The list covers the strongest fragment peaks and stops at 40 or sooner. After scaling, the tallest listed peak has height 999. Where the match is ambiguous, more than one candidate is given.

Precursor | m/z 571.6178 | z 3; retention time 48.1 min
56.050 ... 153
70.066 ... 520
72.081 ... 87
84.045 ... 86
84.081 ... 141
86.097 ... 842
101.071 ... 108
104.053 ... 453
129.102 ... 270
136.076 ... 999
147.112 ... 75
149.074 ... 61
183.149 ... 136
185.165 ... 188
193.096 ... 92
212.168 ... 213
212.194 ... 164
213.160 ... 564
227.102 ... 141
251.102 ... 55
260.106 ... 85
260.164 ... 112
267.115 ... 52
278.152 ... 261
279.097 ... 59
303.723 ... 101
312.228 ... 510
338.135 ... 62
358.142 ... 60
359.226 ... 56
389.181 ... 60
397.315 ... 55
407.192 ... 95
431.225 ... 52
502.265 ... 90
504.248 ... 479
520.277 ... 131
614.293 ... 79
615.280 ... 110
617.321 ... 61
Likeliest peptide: YDKLPIGYMQPEMK
Estimated confidence: near certain, 99%
Calculated mass: 1711.8314 Da
Precursor mass error: +0.1 ppm
Matched intensity: 66%
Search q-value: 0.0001
Source protein: D-alanine--D-alanyl carrier protein ligase (dltA, A0ABN9YRP7)
Position in protein: 317-330
Species: Fructobacillus tropaeoli
Order taken from the database: Y1-D2, P5-Q10, P11-E12
Interpreted peaks:
56.050 ... 153 ?
70.066 ... 520 imm(P)
72.081 ... 87 ?
84.045 ... 86 imm(E-H2O)
84.081 ... 141 imm(K-NH3)
86.097 ... 842 imm(L/I)
101.071 ... 108 imm(Q)
104.053 ... 453 imm(M)
129.102 ... 270 y_1-H2O
136.076 ... 999 imm(Y)
147.112 ... 75 y_1
149.074 ... 61 ?
183.149 ... 136 ?
185.165 ... 188 ?
193.096 ... 92 ?
212.168 ... 213 ?
212.194 ... 164 ?
213.160 ... 564 ?
227.102 ... 141 internal PE
251.102 ... 55 a_2
260.106 ... 85 internal MQ
260.164 ... 112 ?
267.115 ... 52 ?
278.152 ... 261 y_2
279.097 ... 59 b_2
303.723 ... 101 ?
312.228 ... 510 ?
338.135 ... 62 ?
358.142 ... 60 internal PEM
359.226 ... 56 ?
389.181 ... 60 b_3-H2O
397.315 ... 55 ?
407.192 ... 95 b_3
431.225 ... 52 ?
502.265 ... 90 b_4-H2O
504.248 ... 479 y_4
520.277 ... 131 b_4
614.293 ... 79 y_5-H2O
615.280 ... 110 y_5-NH3
617.321 ... 61 ?

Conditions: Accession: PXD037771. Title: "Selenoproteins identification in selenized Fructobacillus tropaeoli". Derived from Fructobacillus tropaeoli. Sample details: strain: CRL 2034; material: cell-free extract; medium: MRSf; time: 24 h growth; extract: size-exclusion chromatography selenium peak fraction, trypsin digest. Proteins were cut into peptides with trypsin. Acquired on Q Exactive HF with HCD.